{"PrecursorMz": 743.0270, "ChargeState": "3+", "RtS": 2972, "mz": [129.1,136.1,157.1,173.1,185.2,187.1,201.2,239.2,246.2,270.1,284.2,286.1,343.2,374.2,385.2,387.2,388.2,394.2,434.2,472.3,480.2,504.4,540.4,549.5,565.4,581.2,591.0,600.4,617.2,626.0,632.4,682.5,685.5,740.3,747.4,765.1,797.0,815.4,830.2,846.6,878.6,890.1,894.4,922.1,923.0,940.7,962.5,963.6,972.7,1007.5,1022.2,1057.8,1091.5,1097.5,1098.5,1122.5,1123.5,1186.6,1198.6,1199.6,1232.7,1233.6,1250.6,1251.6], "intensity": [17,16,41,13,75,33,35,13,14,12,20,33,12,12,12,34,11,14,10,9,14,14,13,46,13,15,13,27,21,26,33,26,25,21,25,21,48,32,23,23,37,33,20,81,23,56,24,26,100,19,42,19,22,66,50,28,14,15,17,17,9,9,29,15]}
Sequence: LAVTSYNDIQDLM(ox)DSGNKAR
Chance of being right: 99%
Next best: none found
Modifications: oxidation on M13 | Molecular formula: C92H151N27O35S | Theoretical neutral mass: 2226.0587 Da | Error: +0.2 ppm | Share of listed intensity explained: 47% | Bond coverage: 15 of 19 | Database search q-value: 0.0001 | Taxon: Homo sapiens | Order not shown by the fragments: N7-D8, S15-N17, A19-R20
Ion assignments:
* 972.7 = y17++
* 922.1 = y16++
* 185.2 = b2+
* 797.0 = y14++
* 1022.2 = y18++
* 157.1 = a2+ or y1-H2O+
* 878.6 = y15++
* 632.4 = y6+
* 1250.6 = y11+
* 1122.5 = y10+
* 626.0 = y11++
* 963.6 = y17-H2O++
* 682.5 = y12++
* 747.4 = y7+
* 894.4 = y8+
* 284.2 = b3+
* 1007.5 = y9+
* 1057.8 = y19++
* 136.1 = imm(Y)
* 1251.6 = y11+ isotope
* 504.4 = y9++
* 1123.5 = y10+ isotope
* 246.2 = y2+
* 385.2 = b4+
* 374.2 = y3+
* 472.3 = b5+

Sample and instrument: In terms of species, the sample is from Homo sapiens. Sample conditions: strain: HEK293T; material: cells; extract: GFP-Trap immunoprecipitate, on-bead tryptic digest. Digest: trypsin. Peptides were fragmented with HCD and the spectra were recorded on Orbitrap Fusion. Fragment m/z values are accurate only to about 0.5.